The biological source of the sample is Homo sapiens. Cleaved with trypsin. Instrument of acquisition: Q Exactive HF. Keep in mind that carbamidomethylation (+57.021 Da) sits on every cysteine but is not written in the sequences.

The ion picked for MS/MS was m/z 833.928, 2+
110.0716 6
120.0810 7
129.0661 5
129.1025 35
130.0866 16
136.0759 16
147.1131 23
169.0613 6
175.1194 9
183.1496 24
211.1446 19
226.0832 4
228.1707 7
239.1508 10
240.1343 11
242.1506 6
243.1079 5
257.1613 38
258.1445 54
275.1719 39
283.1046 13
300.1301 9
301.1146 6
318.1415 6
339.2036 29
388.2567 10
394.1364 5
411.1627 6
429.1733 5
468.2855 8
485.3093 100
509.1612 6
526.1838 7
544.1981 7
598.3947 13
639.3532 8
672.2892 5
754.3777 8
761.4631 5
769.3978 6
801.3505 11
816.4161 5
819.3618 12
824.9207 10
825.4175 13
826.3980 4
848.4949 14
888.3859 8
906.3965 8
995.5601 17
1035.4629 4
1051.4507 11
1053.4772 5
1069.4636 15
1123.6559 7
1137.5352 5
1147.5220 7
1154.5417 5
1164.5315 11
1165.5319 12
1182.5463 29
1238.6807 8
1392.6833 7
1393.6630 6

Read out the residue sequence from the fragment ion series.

The precursor ion (m/z 833.928, charge 2+) has a neutral mass of 1665.841 Da.

y-ion ladder, read starting at the C-terminus, from H2O plus a proton (19.018):
y1 147.1131: +128.0953 = K
y2 275.1719: +128.0588 = Q
y3 388.2567: +113.0848 = L/I
y4 485.3093: +97.0526 = P
y5 598.3947: +113.0854 = L/I
y6 761.4631: +163.0684 = Y
y7 848.4949: +87.0318 = S
y8 995.5601: +147.0652 = F
y9 1123.6559: +128.0958 = K
y10 1238.6807: +115.0248 = D
Remaining mass between the last y ion and MH+: 428.17 = an unresolved gap

Here is the b series, read from the N-terminus and starting from a proton (1.007):
b? 301.1146: +300.1073 = possibly H + Y, or N + W (order not shown)
b? 429.1733: +128.0587 = Q
b? 544.1981: +115.0248 = D
b? 672.2892: +128.0911 = K
b? 819.3618: +147.0726 = F
b? 906.3965: +87.0347 = S
b? 1069.4636: +163.0671 = Y
b? 1182.5463: +113.0827 = L/I
b? 1392.6833: +210.1370 = possibly L/I + P (order not shown)
Last b -> MH+ - H2O (whole peptide): 256.15 = possibly K + Q (order not shown)

Reading, N- to C-terminus: <gap 300.1073>QDKFSYLPLQK (unresolved stretches are given as masses). Read L as L or I.

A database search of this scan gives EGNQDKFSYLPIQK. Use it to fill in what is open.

EGN accounts for the 300.1073 gap (calc. 300.107).
Calculated mass 1665.836 Da; observed 1665.841 Da.

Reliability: almost certain
Explained peaks:
147.1131: y1
275.1719: y2
388.2567: y3
485.3093: y4
598.3947: y5
761.4631: y6
848.4949: y7
995.5601: y8
1123.6559: y9
1238.6807: y10
769.3978: y13²⁺
301.1146: b3
429.1733: b4
544.1981: b5
672.2892: b6
819.3618: b7
906.3965: b8
1069.4636: b9
1182.5463: b10
1392.6833: b12
129.1025: y1-H2O
130.0866: y1-NH3
257.1613: y2-H2O
258.1445: y2-NH3
468.2855: y4-NH3
169.0613: b2-H2O
283.1046: b3-H2O
411.1627: b4-H2O
801.3505: b7-H2O
888.3859: b8-H2O
1051.4507: b9-H2O
1164.5315: b10-H2O
824.9207: p-H2O²⁺
825.4175: p-NH3²⁺
183.1496: internal-LP-CO
211.1446: internal-LP
242.1506: internal-IQ
243.1079: internal-NQ
300.1301: internal-GNQ
339.2036: internal-PIQ
120.0810: imm. F
136.0759: imm. Y
1165.5319: b10-H2O+i